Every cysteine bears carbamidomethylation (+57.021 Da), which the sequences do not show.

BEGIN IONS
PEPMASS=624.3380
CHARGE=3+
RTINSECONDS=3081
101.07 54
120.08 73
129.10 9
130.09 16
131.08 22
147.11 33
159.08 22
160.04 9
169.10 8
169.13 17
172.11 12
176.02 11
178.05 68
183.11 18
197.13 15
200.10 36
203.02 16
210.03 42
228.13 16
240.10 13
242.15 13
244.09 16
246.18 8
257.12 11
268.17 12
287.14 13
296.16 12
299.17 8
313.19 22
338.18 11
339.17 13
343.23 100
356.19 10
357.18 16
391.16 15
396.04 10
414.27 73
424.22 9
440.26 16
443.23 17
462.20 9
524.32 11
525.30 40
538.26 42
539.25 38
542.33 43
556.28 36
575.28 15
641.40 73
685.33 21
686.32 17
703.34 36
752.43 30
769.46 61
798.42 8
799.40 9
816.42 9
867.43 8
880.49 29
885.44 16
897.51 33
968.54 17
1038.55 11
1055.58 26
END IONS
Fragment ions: 147.11 (y1), 246.18 (y2), 343.23 (y3), 414.27 (y4), 542.33 (y5), 641.40 (y6), 769.46 (y7), 897.51 (y8), 1055.58 (y10), 200.10 (b2), 313.19 (b3), 556.28 (b5), 703.34 (b6), 816.42 (b7), 129.10 (y1-H2O), 130.09 (y1-NH3), 525.30 (y5-NH3), 752.43 (y7-NH3), 880.49 (y8-NH3), 1038.55 (y10-NH3), 296.16 (b3-NH3), 424.22 (b4-NH3), 538.26 (b5-H2O), 539.25 (b5-NH3), 685.33 (b6-H2O), 686.32 (b6-NH3), 798.42 (b7-H2O), 799.40 (b7-NH3), 101.07 (a1), 172.11 (a2), 131.08 (int SA-CO), 159.08 (int SA), 169.10 (int AP), 169.13 (int PV-CO), 197.13 (int PV), 228.13 (int QV), 242.15 (int LQ), 244.09 (int QD), 257.12 (int QQ), 268.17 (int APV), 287.14 (int SAQ), 299.17 (int VQA), 356.19 (int QQV), 357.18 (int LQD), 391.16 (int QDF), 120.08 (imm. F)
Peptide matches:
1. QALQDFLSAQQVQAPVK - 99%
Modifications: none
Formula: C83H135N23O26
Calculated monoisotopic mass: 1869.9949 Da
Error: -1.4 ppm
Explained intensity: 79%
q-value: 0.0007
Protein: Protein-arginine deiminase type-4 (PADI4, Q9UM07)
Location: 445-461
Taxon: Homo sapiens
Termini: one end was not made by the enzyme
Order not fixed by the main ion series: Q1-A2, Q4-D5, S8-A9

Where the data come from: Enzyme used for proteolysis: trypsin. Instrument = Q Exactive; fragmentation = HCD.